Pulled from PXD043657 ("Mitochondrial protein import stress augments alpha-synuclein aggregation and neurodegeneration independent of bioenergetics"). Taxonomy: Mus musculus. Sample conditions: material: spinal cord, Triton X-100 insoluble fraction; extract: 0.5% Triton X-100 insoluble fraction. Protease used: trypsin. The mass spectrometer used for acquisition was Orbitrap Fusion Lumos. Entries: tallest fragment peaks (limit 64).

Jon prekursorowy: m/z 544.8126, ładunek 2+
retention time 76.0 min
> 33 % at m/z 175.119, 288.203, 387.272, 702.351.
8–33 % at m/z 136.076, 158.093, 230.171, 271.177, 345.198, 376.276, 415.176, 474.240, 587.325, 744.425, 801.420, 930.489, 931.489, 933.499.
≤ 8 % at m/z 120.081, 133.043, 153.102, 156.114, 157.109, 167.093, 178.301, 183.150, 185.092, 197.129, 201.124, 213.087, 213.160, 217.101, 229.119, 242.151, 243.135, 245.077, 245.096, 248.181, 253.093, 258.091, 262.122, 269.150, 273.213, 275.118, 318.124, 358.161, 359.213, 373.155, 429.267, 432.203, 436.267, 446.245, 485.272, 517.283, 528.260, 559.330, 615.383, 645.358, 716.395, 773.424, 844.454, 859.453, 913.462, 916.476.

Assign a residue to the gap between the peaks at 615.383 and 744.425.
For a gap of 129.042, the match is glutamate (E), with residue mass 129.043.

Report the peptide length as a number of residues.
Its length is 7 residues.

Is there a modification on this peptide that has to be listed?
Yes, namely a TMT 6/10/11-plex tag on the N-terminus.

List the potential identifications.
(tmt)-DEIDVLR (99%)

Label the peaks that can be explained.
175.119: y1
288.203: y2
387.272: y3
615.383: y5
744.425: y6
345.198: b1
474.240: b2
587.325: b3
702.351: b4
801.420: b5
157.109: y1-H2O
158.093: y1-NH3
271.177: y2-NH3
485.272: y4-NH3
446.245: a2
559.330: a3
773.424: a5
201.124: internal ID-CO
213.160: internal VL
229.119: internal ID
243.135: internal EI
358.161: internal EID
230.171: intact tag